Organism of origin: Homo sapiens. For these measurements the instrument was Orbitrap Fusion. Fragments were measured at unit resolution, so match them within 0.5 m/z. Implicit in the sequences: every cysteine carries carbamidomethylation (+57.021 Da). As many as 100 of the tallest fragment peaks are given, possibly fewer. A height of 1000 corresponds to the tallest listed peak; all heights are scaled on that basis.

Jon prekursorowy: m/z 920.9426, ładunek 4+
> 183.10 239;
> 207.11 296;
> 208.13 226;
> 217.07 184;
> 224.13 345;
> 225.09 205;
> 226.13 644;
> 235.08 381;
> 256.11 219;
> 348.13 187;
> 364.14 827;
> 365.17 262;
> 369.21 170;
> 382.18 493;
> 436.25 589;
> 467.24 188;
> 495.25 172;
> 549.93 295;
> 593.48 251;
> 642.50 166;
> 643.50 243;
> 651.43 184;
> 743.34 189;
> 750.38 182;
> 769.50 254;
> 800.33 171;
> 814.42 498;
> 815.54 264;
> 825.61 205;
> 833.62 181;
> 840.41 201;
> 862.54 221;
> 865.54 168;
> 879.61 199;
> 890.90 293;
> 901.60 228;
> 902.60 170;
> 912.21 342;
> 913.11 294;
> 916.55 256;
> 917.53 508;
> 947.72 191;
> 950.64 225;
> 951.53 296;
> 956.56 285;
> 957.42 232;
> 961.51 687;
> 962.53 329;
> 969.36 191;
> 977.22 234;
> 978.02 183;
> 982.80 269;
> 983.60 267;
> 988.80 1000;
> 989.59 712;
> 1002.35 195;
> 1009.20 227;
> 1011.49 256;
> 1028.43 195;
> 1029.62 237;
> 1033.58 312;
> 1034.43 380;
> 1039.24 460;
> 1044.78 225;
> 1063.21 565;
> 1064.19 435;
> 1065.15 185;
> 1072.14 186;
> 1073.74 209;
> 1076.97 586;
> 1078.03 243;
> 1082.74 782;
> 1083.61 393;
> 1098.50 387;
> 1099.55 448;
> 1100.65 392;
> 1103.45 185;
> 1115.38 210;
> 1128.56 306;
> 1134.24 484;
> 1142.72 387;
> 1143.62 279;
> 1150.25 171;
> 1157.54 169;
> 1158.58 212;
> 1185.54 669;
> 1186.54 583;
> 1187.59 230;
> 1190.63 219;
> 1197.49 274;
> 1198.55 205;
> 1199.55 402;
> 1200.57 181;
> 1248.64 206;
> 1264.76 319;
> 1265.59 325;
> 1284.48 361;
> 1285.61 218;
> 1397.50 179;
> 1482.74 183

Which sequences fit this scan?
FSFLSK[+8.0142]PVDENHQQDGDEDSLVSHFYTNPIAK[+8.0142] - 99%

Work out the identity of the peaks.
- a(2), 207.11
- b(2)-H2O, 217.07
- y(2), 226.13
- b(2), 235.08
- b(3)-H2O, 364.14
- b(3)-H2O iso1, 365.17
- b(3), 382.18
- y(4), 436.25
- a(4), 467.24
- b(4), 495.25
- y(9)++, 549.93
- y(10)++, 593.48
- y(6), 651.43
- b(13)++, 769.50
- y(7), 814.42
- y(7) iso1, 815.54
- b(14)++, 833.62
- b(15)++, 890.90
- precursor-H2O++++, 916.55
- y(8), 961.51
- y(8) iso1, 962.53
- b(17)++, 977.22
- y(26)+++, 988.80
- b(9)-H2O, 1011.49
- b(9), 1029.62
- b(27)+++, 1044.78
- b(28)+++, 1082.74
- y(9), 1098.50
- b(20)++, 1142.72
- b(10), 1158.58
- y(10), 1185.54
- y(10) iso1, 1186.54
- b(22)++, 1248.64

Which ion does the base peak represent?
m/z 988.80 is y(26)+++: the last 26 residues (PVDENHQQDGDEDSLVSHFYTNPIAK), charge 3+.

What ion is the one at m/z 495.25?
m/z 495.25 corresponds to b(4), i.e. the first 4 residues (FSFL), charge 1+.

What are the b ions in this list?
b2, b3, b4, b9, b10, b13, b14, b15, b17, b20, b22, b27 and b28.